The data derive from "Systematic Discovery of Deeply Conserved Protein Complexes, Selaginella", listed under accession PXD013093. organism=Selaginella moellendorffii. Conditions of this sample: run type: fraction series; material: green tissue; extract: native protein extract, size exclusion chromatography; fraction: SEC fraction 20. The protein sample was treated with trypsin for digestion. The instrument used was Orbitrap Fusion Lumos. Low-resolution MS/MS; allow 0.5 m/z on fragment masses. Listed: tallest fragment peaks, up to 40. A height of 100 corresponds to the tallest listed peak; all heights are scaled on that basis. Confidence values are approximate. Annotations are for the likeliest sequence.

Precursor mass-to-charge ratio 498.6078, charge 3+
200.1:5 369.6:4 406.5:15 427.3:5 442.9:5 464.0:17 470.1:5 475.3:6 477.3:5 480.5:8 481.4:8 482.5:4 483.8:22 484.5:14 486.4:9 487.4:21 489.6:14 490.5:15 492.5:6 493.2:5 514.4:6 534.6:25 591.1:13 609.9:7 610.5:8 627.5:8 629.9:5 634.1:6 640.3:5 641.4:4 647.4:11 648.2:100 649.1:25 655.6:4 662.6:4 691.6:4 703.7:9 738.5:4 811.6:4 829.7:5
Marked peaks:
640.3,y6
534.6,y11++
591.1,y12++
648.2,y13++
200.1,b2
Peptide: AQNIASGLVALGHDK (strong, 90%)
Modifications: none; Theoretical neutral mass: 1492.7998 Da; Explained intensity: 33%; Bond coverage: 4 of 14; Species: Selaginella moellendorffii; Precursor neutral mass: 1492.802 Da; Stretches of unproven order: A1-Q2, A5-V9, A10-K15